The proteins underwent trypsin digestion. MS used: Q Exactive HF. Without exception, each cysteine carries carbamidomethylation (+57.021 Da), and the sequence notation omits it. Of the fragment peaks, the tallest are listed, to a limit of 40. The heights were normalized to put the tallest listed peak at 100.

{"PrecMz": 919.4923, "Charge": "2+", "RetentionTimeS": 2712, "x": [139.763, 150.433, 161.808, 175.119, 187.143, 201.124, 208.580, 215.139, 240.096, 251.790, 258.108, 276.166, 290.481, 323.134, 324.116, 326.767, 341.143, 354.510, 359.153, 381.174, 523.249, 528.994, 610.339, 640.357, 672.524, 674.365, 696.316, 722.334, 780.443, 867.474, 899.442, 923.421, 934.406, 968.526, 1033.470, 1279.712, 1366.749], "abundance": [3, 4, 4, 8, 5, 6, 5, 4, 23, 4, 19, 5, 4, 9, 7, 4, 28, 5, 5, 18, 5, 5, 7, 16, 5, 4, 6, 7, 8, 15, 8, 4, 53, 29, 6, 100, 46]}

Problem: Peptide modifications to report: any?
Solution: No, nothing to report.

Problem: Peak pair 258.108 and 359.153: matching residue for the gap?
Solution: The gap comes to 101.045. The residue that fits is threonine (T), residue mass 101.048.

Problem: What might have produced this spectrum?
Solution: EQTLSPTITSGLHNIAR
P(correct): 0.99
Next best: none in contention

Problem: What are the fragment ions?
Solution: 175.119 y(1), 187.143 int(TL-CO), 201.124 int(LS), 215.139 int(TL), 240.096 b(2)-H2O, 258.108 b(2), 341.143 b(3)-H2O, 359.153 b(3), 610.339 y(5), 640.357 y(12)++, 780.443 y(7), 867.474 y(8), 968.526 y(9), 1279.712 y(12), 1366.749 y(13)

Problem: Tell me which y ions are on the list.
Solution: y1, y5, y7, y8, y9, y12 and y13.

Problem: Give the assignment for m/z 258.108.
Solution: The peak at m/z 258.108 is assigned to b(2), which represents the first 2 residues (EQ), charge 1+.